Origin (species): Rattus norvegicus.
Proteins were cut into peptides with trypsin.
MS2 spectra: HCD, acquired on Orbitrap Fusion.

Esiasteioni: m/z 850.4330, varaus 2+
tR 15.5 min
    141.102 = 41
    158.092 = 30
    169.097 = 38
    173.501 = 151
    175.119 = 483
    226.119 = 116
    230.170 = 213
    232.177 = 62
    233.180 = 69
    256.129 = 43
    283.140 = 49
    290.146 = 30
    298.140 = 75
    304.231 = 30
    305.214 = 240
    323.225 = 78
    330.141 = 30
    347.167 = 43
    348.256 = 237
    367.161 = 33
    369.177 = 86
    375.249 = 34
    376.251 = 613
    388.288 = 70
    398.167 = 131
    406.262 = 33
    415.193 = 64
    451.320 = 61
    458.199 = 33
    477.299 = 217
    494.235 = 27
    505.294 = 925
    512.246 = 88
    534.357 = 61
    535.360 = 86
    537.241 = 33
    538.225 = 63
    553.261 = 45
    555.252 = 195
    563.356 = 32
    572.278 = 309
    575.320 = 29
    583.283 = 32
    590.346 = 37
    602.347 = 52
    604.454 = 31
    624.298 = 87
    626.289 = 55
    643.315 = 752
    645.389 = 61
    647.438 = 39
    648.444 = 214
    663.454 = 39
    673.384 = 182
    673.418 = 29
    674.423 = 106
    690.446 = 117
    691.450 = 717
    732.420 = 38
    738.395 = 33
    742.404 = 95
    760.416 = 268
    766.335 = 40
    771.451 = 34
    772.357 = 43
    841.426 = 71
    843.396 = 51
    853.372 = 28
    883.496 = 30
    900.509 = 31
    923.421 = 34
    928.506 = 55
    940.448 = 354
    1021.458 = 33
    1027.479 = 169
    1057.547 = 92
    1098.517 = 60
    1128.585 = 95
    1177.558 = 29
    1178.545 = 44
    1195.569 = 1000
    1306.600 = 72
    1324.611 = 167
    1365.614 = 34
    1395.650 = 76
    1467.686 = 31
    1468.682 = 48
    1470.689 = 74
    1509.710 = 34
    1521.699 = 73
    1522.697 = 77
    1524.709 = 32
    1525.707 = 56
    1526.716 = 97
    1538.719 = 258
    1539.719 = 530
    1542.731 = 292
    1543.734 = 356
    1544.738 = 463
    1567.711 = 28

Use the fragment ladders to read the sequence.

The precursor ion at m/z 850.4330 carries charge 2+, so its neutral mass is 1698.851 Da.

Stepping through the y ions from the C-terminus, beginning from water plus a proton (19.018):
y1 175.119: +156.101 = R
y2 290.146: +115.027 = D
y3 347.167: +57.021 = G
y5 572.278: +225.111 = a gap that could be P + Q
y6 643.315: +71.037 = A
y7 772.357: +129.042 = E
y8 843.396: +71.039 = A
y9 940.448: +97.052 = P
y10 1027.479: +87.031 = S
y11 1098.517: +71.038 = A
y12 1195.569: +97.052 = P
y13 1324.611: +129.042 = E
Delta mass, final y ion to intact peptide (MH+): 375.25 = A with the terminal +304.21

Series: b; read from: N-terminus; start: a proton (1.007):
b1 376.251: +375.244 = A with the terminal +304.21
b2 505.294: +129.043 = E
b3 602.347: +97.053 = P
b4 673.384: +71.037 = A
b5 760.416: +87.032 = S
b7 928.506: +168.090 = a gap that could be A + P
b8 1057.547: +129.041 = E
b9 1128.585: +71.038 = A

Result: [+304.2071]-AEPASPAEA{225.111}GDR, incomplete where a mass is shown.

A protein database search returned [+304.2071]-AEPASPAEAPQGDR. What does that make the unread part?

The gap of 225.111 is PQ, calculated 225.111.
Its calculated mass is 1698.850 Da, and the precursor gives 1698.851.

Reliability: high, 99%
Labelled peaks: 141.102 -> internal PA-CO, 158.092 -> y1-NH3, 169.097 -> internal PA, 175.119 -> y1, 226.119 -> internal PQ, 256.129 -> internal PAS, 283.140 -> internal PQG, 290.146 -> y2, 298.140 -> internal EPA, 305.214 -> tag ion, 330.141 -> y3-NH3, 347.167 -> y3, 348.256 -> a1, 369.177 -> internal PAEA, 376.251 -> b1, 398.167 -> internal PQGD, 458.199 -> y4-NH3, 477.299 -> a2, 505.294 -> b2, 553.261 -> internal PASPAE, 555.252 -> y5-NH3, 572.278 -> y5, 602.347 -> b3, 626.289 -> y6-NH3, 643.315 -> y6, 645.389 -> a4, 673.384 -> b4, 732.420 -> a5, 742.404 -> b5-H2O, 760.416 -> b5, 772.357 -> y7, 841.426 -> precursor-H2O(2+), 843.396 -> y8, 900.509 -> a7, 923.421 -> y9-NH3, 928.506 -> b7, 940.448 -> y9, 1027.479 -> y10, 1057.547 -> b8, 1098.517 -> y11, 1128.585 -> b9, 1177.558 -> y12-H2O, 1178.545 -> y12-NH3, 1195.569 -> y12, 1306.600 -> y13-H2O, 1324.611 -> y13